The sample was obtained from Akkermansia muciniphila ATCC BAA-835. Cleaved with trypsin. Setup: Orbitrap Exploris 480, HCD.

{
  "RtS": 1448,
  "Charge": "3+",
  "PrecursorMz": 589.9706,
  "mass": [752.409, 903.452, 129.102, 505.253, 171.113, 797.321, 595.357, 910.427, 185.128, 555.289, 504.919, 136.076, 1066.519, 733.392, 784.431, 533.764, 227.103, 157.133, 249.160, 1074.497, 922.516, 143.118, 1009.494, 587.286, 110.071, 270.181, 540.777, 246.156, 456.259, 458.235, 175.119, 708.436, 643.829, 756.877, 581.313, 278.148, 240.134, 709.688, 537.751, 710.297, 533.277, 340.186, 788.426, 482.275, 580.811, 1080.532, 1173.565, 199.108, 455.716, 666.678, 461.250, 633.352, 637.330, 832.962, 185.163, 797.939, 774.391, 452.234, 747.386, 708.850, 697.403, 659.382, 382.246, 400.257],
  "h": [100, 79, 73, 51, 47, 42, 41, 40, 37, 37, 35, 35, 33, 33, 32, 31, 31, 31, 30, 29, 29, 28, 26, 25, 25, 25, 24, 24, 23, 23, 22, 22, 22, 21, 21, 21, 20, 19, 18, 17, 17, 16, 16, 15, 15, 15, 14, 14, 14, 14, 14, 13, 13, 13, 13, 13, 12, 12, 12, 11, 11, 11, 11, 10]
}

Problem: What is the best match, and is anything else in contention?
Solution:
- ALAPEIVGNEHYEVAR, probability 99%

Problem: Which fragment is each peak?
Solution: y1 at 175.119; y2 at 246.156; y5 at 637.330; y6 at 774.391; y9 at 1074.497; y9^2 at 537.751; y10 at 1173.565; y10^2 at 587.286; y11^2 at 643.829; y13^2 at 756.877; y13^3 at 504.919; b2 at 185.128; y4-H2O at 456.259; a2 at 157.133; int(IVG) at 270.181; int(PEI) at 340.186; Imm-H at 110.071; Imm-Y at 136.076; y13^3 13C at 505.253